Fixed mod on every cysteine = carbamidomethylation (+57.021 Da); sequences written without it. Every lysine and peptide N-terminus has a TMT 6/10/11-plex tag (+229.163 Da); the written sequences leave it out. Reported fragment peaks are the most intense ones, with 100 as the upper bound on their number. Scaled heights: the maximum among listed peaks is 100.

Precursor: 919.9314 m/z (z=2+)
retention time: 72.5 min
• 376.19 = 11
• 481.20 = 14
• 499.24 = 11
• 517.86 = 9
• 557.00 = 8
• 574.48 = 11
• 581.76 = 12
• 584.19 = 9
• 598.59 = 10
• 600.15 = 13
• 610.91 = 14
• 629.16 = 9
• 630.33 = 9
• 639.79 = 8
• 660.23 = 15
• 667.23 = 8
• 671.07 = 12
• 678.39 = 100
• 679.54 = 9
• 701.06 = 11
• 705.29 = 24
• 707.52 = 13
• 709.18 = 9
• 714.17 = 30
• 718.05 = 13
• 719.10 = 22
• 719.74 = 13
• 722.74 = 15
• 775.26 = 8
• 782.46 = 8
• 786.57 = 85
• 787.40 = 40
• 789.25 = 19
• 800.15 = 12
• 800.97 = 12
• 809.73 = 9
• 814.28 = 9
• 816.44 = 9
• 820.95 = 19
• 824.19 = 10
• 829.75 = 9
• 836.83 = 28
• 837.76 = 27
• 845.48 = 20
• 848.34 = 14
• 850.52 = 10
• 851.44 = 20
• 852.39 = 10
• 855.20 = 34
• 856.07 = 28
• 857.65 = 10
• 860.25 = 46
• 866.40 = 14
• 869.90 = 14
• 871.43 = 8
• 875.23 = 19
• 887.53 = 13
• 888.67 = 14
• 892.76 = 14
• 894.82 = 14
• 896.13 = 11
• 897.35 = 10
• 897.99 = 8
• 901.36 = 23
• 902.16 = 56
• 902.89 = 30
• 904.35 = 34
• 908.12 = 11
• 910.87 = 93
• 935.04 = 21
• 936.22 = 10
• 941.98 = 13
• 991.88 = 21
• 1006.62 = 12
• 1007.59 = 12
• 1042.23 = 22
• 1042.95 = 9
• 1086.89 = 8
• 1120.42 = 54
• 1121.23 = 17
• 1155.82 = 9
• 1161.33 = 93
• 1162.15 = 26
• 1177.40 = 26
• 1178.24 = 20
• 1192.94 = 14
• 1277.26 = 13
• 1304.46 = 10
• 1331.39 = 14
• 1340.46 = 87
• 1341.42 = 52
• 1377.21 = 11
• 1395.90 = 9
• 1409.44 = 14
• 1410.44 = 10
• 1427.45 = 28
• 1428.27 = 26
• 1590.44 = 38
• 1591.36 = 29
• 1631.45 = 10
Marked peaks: 719.10 is y6, 1161.33 is y10, 678.39 is b4, 775.26 is b5 +P, 904.35 is b6 +E, 1120.42 is b8 +SE, 1177.40 is b9 +G, 1340.46 is b10 +Y, 1427.45 is b11 +S, 660.23 is b4-H2O, 1409.44 is b11-H2O, 910.87 is precursor-H2O 2+, 679.54 is b4 iso1, 1121.23 is b8 iso1, 1162.15 is y10 iso1, 1178.24 is b9 iso1, 1341.42 is b10 iso1, 1410.44 is b11-H2O iso1, 1428.27 is b11 iso1
Putative IDs:
#1 ITSFPESEGYSYET (prob. 99%)
Modified residues: only the fixed ones
Calculated monoisotopic mass: 1837.8461 Da
Backbone bonds with an ion: 7 of 13
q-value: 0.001
From protein: Microtubule-associated protein 1B (MAP1B, P46821)
Precursor neutral mass: 1837.848 Da
Cleavage: one end was not made by the enzyme

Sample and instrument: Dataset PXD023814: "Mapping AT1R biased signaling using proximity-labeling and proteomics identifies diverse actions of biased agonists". Sample from Homo sapiens. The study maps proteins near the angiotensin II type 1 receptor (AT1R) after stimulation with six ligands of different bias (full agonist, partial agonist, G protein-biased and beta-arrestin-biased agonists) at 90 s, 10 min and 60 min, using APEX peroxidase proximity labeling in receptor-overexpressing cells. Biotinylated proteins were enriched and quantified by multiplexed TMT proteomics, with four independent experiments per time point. Recorded for this sample: material: cells (streptavidin-enriched proximity-labeled proteins); genotype: doxycycline-inducible AT1R-APEX overexpression; extract: biotin-streptavidin enrichment; method: TMT multiplexed labeling, Orbitrap. The protease used was trypsin. Fragmentation was carried out by CID. MS2 resolution: low (0.5 m/z tolerance).